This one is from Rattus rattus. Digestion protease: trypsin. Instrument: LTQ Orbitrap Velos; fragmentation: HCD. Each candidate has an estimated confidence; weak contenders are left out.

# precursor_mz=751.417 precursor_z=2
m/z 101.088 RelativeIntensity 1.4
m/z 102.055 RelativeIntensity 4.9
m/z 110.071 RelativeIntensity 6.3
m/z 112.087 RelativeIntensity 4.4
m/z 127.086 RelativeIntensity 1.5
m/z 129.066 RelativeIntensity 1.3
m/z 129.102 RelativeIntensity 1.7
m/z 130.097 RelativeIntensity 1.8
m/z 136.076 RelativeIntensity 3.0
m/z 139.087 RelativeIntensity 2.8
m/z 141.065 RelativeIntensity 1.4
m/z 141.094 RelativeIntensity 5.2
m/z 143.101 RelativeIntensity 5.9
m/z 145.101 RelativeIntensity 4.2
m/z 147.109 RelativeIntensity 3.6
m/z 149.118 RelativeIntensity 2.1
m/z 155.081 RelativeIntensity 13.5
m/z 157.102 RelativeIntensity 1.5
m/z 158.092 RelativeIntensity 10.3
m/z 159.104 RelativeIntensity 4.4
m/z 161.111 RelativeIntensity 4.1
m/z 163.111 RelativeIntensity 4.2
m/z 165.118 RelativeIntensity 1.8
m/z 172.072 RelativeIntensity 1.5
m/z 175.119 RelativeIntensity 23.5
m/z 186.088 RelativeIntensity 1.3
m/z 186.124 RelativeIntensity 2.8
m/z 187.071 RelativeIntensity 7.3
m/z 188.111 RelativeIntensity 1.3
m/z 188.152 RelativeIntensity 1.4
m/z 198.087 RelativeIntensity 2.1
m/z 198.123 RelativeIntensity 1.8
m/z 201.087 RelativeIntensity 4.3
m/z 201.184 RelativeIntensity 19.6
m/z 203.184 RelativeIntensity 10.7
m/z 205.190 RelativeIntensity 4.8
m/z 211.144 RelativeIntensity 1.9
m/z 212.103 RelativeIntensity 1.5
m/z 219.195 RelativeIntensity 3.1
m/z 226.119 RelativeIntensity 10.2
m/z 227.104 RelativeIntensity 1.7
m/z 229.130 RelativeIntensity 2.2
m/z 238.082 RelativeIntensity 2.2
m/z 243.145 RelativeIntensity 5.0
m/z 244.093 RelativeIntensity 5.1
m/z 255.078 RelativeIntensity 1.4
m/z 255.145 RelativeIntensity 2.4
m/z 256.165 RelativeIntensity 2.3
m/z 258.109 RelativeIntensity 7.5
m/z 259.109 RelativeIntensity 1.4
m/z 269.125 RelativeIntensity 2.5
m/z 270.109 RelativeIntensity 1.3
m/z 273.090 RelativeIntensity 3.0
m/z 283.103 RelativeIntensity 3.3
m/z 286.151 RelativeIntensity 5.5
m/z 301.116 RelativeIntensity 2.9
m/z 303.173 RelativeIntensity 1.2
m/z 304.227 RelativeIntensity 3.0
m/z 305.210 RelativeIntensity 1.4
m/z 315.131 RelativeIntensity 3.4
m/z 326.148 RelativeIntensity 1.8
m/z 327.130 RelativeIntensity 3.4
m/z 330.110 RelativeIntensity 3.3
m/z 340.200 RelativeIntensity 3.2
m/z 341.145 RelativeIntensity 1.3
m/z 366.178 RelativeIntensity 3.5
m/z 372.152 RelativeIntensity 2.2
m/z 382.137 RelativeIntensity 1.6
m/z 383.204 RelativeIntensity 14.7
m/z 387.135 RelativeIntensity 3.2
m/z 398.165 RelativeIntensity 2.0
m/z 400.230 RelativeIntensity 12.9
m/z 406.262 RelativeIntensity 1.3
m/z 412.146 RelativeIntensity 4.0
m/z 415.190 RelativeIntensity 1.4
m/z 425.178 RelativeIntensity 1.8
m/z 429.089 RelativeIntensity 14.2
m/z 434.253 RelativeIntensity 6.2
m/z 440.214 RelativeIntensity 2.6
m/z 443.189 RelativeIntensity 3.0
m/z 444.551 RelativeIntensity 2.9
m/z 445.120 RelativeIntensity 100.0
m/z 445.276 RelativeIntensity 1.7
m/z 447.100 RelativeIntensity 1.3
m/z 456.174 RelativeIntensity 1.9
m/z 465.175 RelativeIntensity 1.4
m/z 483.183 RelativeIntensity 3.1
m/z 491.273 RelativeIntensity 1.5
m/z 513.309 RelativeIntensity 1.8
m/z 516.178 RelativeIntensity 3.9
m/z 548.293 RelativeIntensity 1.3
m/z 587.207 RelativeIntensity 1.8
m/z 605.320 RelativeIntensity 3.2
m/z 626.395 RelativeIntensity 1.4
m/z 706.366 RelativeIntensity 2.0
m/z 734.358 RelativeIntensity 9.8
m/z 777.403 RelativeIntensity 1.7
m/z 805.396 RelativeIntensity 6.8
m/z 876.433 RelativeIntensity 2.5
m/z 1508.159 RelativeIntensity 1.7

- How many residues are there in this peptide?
  Residues: 13.

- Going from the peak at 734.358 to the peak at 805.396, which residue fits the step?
  The step is 71.038; alanine (A) has residue mass 71.037 and matches it.

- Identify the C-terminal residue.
  Arginine, symbol R.

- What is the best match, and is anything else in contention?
  1. [iTRAQ8plex]-EGGGEAALLPGAR (prob. 99%)

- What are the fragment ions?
  102.055,immonium E
112.087,immonium R-NH3
158.092,y1-NH3
172.072,int GGG
175.119,y1
226.119,int PGA
229.130,y2-NH3
244.093,int GGE
256.165,int AAL
258.109,int GEA
259.109,int GEA+i
286.151,y3-NH3
301.116,int GGGE
303.173,y3
305.210,tag ion
315.131,int GGEA
383.204,y4-NH3
400.230,y4
406.262,a1
434.253,b1
491.273,b2
513.309,y5
548.293,b3
605.320,b4
626.395,y6
706.366,a5
734.358,b5
777.403,a6
805.396,b6
876.433,b7